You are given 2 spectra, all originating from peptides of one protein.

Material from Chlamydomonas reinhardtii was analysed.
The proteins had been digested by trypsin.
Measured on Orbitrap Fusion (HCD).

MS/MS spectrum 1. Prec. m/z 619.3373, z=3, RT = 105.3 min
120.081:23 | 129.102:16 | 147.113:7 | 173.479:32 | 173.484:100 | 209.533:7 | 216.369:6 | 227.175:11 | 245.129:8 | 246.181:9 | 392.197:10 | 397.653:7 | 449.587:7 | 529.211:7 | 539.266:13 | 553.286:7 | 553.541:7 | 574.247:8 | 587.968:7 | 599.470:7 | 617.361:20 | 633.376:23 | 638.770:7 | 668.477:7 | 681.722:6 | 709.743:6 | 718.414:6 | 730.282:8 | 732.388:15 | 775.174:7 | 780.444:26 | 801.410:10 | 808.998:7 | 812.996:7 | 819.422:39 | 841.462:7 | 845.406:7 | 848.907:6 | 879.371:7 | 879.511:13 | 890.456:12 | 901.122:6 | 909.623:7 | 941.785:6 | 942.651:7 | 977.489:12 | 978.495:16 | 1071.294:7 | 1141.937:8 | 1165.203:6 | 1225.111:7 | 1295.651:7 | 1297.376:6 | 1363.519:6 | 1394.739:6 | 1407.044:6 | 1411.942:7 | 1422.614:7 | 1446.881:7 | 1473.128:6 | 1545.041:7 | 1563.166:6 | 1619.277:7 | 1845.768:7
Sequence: KLPFFFVSASDGTNVVK
Estimated confidence: almost certain
Assignments:
- Imm-F, 120.081
- y(1)-H2O, 129.102
- y(1), 147.113
- y(2), 246.181
- internal-PFF, 392.197
- internal-PFFF, 539.266
- y(6), 617.361
- b(5), 633.376
- y(7), 732.388
- b(6), 780.444
- y(8)-H2O, 801.410
- y(8), 819.422
- b(7), 879.511
- y(9), 890.456
- y(10), 977.489

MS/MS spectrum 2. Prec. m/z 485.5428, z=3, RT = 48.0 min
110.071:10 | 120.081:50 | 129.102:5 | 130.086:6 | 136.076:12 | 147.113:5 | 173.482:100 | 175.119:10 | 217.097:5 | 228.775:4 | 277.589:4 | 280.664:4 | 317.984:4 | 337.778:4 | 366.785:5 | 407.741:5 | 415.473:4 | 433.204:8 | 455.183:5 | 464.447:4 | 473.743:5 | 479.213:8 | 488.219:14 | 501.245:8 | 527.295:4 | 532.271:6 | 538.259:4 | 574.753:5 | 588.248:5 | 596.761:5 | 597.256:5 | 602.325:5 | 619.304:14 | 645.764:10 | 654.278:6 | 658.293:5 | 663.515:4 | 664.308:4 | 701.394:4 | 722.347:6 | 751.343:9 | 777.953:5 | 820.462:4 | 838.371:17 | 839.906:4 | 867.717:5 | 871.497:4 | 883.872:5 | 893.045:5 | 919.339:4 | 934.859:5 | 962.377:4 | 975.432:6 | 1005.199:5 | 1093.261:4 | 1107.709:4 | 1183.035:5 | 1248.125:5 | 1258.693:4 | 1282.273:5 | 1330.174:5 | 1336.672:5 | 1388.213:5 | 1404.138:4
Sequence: FNSMHSSYYYR
Estimated confidence: almost certain
Assignments:
- Imm-H, 110.071
- Imm-F, 120.081
- Imm-Y, 136.076
- y(1), 175.119
- y(7)-H2O(2+), 479.213
- y(7)(2+), 488.219
- y(3), 501.245
- y(9)-H2O(2+), 588.248
- y(9)(2+), 597.256
- y(10)-NH3(2+), 645.764
- y(10)(2+), 654.278
- y(4), 664.308
- y(5), 751.343
- y(6), 838.371
- y(7), 975.432

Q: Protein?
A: Uncharacterized protein (CHLRE_17g722350v5, A8J6H1).

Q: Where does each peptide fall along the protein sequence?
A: FNSMHSSYYYR (86-96), KLPFFFVSASDGTNVVK (156-172).

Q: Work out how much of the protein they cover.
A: The peptides cover 28 of the 229 residues, i.e. 12%.